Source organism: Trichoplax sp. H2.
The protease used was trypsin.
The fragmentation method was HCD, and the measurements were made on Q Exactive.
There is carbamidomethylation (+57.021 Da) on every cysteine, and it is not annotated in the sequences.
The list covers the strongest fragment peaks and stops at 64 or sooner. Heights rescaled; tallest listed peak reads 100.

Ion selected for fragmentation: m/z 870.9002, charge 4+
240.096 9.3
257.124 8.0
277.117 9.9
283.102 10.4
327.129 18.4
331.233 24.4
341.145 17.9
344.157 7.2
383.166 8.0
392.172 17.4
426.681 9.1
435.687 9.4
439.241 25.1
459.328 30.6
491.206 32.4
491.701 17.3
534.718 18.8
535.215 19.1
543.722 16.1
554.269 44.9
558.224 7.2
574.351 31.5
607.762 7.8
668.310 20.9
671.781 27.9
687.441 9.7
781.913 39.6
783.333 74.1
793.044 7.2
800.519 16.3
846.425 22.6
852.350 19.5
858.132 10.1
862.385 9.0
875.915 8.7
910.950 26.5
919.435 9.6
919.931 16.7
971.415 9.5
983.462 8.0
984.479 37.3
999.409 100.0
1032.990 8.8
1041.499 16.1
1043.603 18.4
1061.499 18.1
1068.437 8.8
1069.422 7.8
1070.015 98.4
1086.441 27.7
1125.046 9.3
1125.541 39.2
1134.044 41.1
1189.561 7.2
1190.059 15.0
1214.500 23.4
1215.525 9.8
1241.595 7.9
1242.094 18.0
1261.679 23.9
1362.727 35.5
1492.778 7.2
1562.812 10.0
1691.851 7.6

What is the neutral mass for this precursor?
Computed: 3479.572 Da. Method: (m/z − 1.00728) × 4.

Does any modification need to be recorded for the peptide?
The answer is no.

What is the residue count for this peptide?
The peptide has 31 residues.

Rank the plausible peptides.
RAPNDNDSESQQGNFEEAETSMNELIDKLAK - 0.99

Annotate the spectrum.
{"b9": 999.409, "y19²⁺": 1070.015, "b7": 783.333, "b5": 554.269, "y20²⁺": 1134.044, "y14²⁺": 781.913, "y20-NH3²⁺": 1125.541, "y17²⁺": 984.479, "y12": 1362.727, "b9-H2O²⁺": 491.206, "y5": 574.351, "y4": 459.328, "b12²⁺": 671.781, "b10": 1086.441, "y16²⁺": 910.950, "b4": 439.241, "y3": 331.233, "y11": 1261.679, "b11": 1214.500, "y15²⁺": 846.425, "b6": 668.310, "b8-H2O": 852.350, "b10-NH3²⁺": 535.215, "b10-H2O²⁺": 534.718, "internal PND": 327.129, "y9": 1043.603, "y19-NH3²⁺": 1061.499, "y22²⁺ iso1": 1242.094, "b7²⁺": 392.172, "b9-NH3²⁺": 491.701, "y7": 800.519, "y18²⁺": 1041.499, "b10²⁺": 543.722, "y21-NH3²⁺ iso1": 1190.059, "y14": 1562.812, "internal FE": 277.117, "y6": 687.441, "a9": 971.415, "b8²⁺": 435.687, "y20-H2O²⁺": 1125.046, "b8-H2O²⁺": 426.681, "b10-H2O": 1068.437, "y18-NH3²⁺": 1032.990, "internal QQ": 257.124, "b7-H2O²⁺": 383.166, "y22²⁺": 1241.595, "b10-NH3": 1069.422, "b11²⁺": 607.762, "y15": 1691.851, "internal SQQ": 344.157, "y21-NH3²⁺": 1189.561}

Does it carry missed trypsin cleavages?
The missed-cleavage count is 2, with no cut after R1 and K28.

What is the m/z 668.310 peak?
m/z 668.310 = b6; the first 6 residues (RAPNDN), charge 1+.

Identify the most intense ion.
The peak at m/z 999.409 belongs to b9, i.e. the first 9 residues (RAPNDNDSE), charge 1+.

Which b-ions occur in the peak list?
b4, b5, b6, b7, b8, b9, b10, b11 and b12.